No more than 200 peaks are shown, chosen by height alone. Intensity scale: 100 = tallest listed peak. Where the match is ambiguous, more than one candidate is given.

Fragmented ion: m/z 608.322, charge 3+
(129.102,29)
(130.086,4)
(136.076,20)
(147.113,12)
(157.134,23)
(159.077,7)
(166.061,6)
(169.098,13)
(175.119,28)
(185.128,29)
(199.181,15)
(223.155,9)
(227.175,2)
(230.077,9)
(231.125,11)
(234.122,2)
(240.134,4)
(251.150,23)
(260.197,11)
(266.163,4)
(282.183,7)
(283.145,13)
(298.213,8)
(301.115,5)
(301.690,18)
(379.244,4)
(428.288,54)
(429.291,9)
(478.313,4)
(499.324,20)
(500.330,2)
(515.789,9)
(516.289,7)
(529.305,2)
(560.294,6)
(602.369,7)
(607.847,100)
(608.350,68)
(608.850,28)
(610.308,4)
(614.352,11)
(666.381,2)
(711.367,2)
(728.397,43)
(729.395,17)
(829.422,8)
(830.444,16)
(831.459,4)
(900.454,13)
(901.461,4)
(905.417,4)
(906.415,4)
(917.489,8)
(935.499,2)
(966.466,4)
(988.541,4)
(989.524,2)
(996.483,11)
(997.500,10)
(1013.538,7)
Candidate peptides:
  KHIVGMTGDGVNDAPALK, 0.99
Modified residues: none | Chemical formula: C78H131N23O25S | Calculated mass: 1821.9407 Da | Bonds covered: 11 of 17 | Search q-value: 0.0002 | Measured neutral mass: 1821.944 Da
Ion assignments: y1 +K (147.113); y2 +L (260.197); y4 +PA (428.288); y5 +A (499.324); y6 +D (614.352); y7 +N (728.397); b2 +KH (266.163); b3 +I (379.244); b4 +V (478.313); b6 +GM (666.381); b10 (996.483); y1-H2O (129.102); y1-NH3 (130.086); y7-NH3 (711.367); int(GDG) (230.077); int(APA) (240.134); int(PAL) (282.183); int(NDA) (301.115); y4 isotope (429.291); y5 isotope (500.330); y7 isotope (729.395)

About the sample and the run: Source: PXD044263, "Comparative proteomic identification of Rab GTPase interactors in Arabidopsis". Sample: Arabidopsis thaliana. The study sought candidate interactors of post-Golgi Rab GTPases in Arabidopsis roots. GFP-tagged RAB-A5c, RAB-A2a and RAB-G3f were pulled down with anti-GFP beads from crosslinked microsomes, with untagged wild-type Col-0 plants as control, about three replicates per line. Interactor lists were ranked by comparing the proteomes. The sample: strain: Col-0; material: roots; treatment: naphthyl acetic acid; dose: 5 µM; time: 3 days after treatment (17 days growth); medium: 0.3x Murashige and Skoog, 1% sucrose, liquid; extract: anti-GFP co-immunoprecipitation of crosslinked microsomes. Digestion protease: trypsin. Analysis was carried out on Q Exactive.